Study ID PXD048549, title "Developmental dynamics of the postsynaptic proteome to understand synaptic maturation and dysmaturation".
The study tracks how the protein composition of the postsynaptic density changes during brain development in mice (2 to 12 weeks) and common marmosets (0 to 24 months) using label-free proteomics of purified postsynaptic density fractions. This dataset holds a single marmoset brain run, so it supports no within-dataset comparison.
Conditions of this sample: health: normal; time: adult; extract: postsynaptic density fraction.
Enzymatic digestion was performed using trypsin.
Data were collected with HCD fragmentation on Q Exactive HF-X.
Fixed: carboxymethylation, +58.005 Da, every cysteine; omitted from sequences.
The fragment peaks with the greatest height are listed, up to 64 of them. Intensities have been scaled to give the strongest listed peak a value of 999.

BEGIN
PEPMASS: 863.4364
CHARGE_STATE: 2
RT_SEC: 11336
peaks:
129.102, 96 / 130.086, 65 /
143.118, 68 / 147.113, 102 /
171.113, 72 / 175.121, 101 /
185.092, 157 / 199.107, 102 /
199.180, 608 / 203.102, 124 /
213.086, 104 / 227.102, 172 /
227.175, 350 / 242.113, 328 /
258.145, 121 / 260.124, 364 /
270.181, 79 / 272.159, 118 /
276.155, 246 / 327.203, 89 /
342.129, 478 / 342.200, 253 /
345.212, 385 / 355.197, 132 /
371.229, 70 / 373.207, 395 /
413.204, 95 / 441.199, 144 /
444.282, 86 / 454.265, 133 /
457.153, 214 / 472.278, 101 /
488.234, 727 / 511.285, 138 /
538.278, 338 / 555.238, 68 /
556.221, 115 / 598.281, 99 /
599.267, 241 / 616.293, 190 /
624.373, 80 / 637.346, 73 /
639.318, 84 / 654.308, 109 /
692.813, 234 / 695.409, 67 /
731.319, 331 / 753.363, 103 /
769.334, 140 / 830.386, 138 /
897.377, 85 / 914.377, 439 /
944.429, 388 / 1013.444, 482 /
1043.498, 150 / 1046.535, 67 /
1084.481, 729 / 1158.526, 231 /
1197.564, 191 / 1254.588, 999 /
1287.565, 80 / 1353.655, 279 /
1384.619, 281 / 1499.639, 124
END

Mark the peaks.
175.12 [y1 +R]; 538.28 [y4 +PHE]; 639.32 [y5 +T]; 753.36 [y6 +N]; 914.38 [y7 +C]; 1013.44 [y8 +V]; 1084.48 [y9 +A]; 1197.56 [y10 +L]; 1254.59 [y11 +G]; 1353.66 [y12 +V]; 203.10 [b2 +TT]; 260.12 [b3 +G]; 373.21 [b4 +L]; 472.28 [b5 +V]; 185.09 [b2-H2O]; 242.11 [b3-H2O]; 355.20 [b4-H2O]; 454.27 [b5-H2O]; 511.29 [b6-H2O]; 624.37 [b7-H2O]; 695.41 [b8-H2O]; 345.21 [a4]; 444.28 [a5]; 143.12 [GL-CO internal]; 171.11 [GL internal]; 199.11 [TP internal]; 270.18 [GLV internal]; 272.16 [TGL internal]; 327.20 [GLVG internal]; 371.23 [TGLV internal]

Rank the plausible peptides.
TTGLVGLAVCNTPHER
How sure: 0.99
Probably mixed in: LLDPEDVNVDQPDEK (2+), giving 147.11 [y1]; 227.18 [b2]; 276.16 [y2]; 342.20 [b3]; 488.23 [y4]; 616.29 [y5]; 731.32 [y6]; 830.39 [y7]; 944.43 [y8]; 1043.50 [y9]; 1158.53 [y10]; 1287.57 [y11]; 1384.62 [y12]; 1499.64 [y13]